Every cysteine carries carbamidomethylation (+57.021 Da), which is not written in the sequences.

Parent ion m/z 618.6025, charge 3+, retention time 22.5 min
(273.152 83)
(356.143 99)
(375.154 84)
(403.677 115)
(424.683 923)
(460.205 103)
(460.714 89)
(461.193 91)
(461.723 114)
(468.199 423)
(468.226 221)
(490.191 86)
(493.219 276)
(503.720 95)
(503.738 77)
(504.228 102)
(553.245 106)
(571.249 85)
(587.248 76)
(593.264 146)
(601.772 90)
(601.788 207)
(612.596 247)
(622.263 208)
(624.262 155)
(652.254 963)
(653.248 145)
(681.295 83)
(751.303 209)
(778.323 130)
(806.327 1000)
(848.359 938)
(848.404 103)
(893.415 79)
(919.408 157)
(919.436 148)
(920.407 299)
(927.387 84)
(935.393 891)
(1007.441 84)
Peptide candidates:
1) RN(+0.98)CGYPGISPEECASR (confidence 95%)
PTMs: deamidation on N2 | Elemental formula: C74H116N24O28S2 | Explained intensity: 73% | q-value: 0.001 | Source protein: Trefoil factor 2 (TFF2, Q03403) | Location: 89-104 | Species: Homo sapiens
Fragment ions: 493.219 is y4; 622.263 is y5; 751.303 is y6; 848.359 is y7; 424.683 is y7 2+; 935.393 is y8; 468.199 is y8 2+; 553.245 is y10 2+; 601.772 is y11 2+; 652.254 is b5; 375.154 is b6 2+; 806.327 is b7; 919.408 is b8; 460.205 is b8 2+; 503.720 is b9 2+; 681.295 is b12 2+; 593.264 is y11-NH3 2+; 612.596 is p-H2O 3+; 356.143 is PEE internal

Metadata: The study's record names Homo sapiens and Sus scrofa domesticus. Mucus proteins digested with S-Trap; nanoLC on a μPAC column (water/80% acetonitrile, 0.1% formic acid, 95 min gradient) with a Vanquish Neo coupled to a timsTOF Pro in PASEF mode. Proteins were cut into peptides with trypsin. Mass spectrometer: Bruker Daltonics timsTOF series.